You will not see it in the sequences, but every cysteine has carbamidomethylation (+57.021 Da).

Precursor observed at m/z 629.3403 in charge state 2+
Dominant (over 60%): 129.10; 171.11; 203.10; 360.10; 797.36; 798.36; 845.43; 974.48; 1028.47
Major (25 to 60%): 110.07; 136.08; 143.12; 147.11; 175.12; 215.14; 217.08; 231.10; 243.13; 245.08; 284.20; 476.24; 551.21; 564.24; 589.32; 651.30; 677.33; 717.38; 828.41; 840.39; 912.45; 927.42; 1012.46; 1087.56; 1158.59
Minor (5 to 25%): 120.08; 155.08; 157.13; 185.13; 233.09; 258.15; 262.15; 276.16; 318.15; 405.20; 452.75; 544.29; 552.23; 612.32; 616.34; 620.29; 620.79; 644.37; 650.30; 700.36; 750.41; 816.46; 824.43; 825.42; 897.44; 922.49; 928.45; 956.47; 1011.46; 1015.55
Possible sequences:
1. VALEQQLAEEK, high, 99%
Modified residues: none
Elemental formula: C54H92N14O20
Explained intensity: 33%
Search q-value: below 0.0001
Protein match: E3 ubiquitin-protein ligase RNF10 (RNF10, Q8N5U6)
Location: 350-360
Neutral mass: 1256.666 Da
Ion assignments: 129.10: y1-H2O, 143.12: a2, 147.11: y1, 171.11: b2, 258.15: y2-H2O, 276.16: y2, 284.20: b3, 405.20: y3, 476.24: y4, 544.29: y9^2+, 589.32: y5, 717.38: y6, 828.41: y7-NH3, 845.43: y7, 956.47: y8-H2O, 974.48: y8, 1087.56: y9, 1158.59: y10

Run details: Organism of origin: Homo sapiens. Experimental condition: material: cell lysate affinity pull-down. Proteolytic enzyme: trypsin. Mass spectrometer: Q Exactive Plus. Fragmentation method: HCD.